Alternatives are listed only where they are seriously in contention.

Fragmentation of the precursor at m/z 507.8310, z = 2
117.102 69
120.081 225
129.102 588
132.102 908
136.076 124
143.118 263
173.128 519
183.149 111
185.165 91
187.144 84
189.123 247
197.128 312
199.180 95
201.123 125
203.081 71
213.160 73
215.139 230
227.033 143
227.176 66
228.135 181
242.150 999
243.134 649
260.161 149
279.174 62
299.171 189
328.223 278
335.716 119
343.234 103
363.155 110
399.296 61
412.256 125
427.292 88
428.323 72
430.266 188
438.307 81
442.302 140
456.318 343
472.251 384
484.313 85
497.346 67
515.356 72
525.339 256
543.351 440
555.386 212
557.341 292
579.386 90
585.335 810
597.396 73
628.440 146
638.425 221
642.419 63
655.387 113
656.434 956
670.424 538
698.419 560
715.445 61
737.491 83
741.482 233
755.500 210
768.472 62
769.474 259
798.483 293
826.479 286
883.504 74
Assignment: SLKTLLVQL
Posterior probability: 0.99
Molecular formula: C47H87N11O13
Explained intensity: 45%
Bond coverage: 6 of 8
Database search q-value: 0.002
Protein match: GEM-interacting protein (GMIP, Q9P107)
Position in protein: 670-678
Taxon: Homo sapiens
Measured neutral mass: 1013.647 Da
Peak assignments: y2-H2O = 242.150, b6 = 656.434, y1 = 132.102, y2-NH3 = 243.134, a2 = 173.128, b5 = 543.351, int(LKTL) = 456.318, int(TLL) = 328.223, b5-H2O = 525.339, b6-H2O = 638.425, b7 = 755.500, b4 = 430.266, y2 = 260.161, a6 = 628.440, b4-H2O = 412.256, b2 = 201.123, int(LKT) = 343.234, int(TLLV) = 427.292, b7-H2O = 737.491, a5 = 515.356
Likely also present: SLRDLIQGL [z=2] - y2 = 189.123, b4 = 472.251, b5 = 585.335, b6 = 698.419, b7 = 826.479, b8 = 883.504

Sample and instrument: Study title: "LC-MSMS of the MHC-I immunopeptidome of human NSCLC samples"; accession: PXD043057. The sample material stems from Homo sapiens. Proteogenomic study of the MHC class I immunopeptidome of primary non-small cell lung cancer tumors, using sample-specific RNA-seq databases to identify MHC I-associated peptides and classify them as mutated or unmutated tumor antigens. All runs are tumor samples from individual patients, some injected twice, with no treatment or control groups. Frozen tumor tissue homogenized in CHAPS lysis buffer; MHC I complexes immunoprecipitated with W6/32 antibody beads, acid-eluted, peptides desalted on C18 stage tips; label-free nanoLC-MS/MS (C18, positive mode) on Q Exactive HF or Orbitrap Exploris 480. The sample: material: lung tumor tissue; clinical group: non-small cell lung carcinoma; extract: MHC class I immunoprecipitation (W6/32), eluted peptides. Digestion enzyme: none used.